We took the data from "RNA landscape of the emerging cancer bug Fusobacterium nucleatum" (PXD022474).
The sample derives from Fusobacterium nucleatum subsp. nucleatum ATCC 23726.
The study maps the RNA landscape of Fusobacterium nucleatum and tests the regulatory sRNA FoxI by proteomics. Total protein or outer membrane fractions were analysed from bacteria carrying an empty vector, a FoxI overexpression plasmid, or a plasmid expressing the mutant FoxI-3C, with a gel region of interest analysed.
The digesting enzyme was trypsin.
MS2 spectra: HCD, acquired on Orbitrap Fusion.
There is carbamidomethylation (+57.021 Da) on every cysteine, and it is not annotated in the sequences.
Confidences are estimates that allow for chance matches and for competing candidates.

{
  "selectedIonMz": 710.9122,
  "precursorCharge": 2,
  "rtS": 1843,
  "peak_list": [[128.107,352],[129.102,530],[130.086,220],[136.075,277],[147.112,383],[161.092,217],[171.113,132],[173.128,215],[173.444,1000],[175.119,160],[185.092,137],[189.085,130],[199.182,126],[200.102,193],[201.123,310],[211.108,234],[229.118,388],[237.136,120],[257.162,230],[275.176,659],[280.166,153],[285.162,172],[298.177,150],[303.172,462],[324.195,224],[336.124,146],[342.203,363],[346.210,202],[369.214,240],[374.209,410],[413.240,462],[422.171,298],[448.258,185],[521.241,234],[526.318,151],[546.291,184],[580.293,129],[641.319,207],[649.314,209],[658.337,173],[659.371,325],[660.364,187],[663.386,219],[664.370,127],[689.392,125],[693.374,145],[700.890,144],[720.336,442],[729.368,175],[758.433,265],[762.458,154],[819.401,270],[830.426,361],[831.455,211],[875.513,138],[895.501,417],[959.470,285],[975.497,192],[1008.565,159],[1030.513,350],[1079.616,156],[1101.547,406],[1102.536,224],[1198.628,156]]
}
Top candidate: [+26.0157]-TTLALHVIAEAQK
Posterior probability: 0.85
Alternatives: none in contention
Modifications: an acetaldehyde adduct on the N-terminus
Theoretical neutral mass: 1419.8086 Da
Mass error: +0.9 ppm
Bonds covered: 10 of 12
Protein match: Protein RecA (recA, Q8RFY0)
Protein's organism: Fusobacterium nucleatum
Precursor neutral mass: 1419.810 Da
Assignments: y2 at 275.176, y1-H2O at 129.102, b4 at 413.240, y8 at 895.501, b2 at 229.118, y1 at 147.112, b3 at 342.203, y6 at 659.371, a2 at 201.123, y7 at 758.433, b2-H2O at 211.108, y2-H2O at 257.162, b3-H2O at 324.195, y1-NH3 at 130.086, b6 at 663.386, y3 at 346.210, y8 2+ at 448.258, y5 at 546.291, y9 at 1008.565, y10 at 1079.616, b7 at 762.458, b5 at 526.318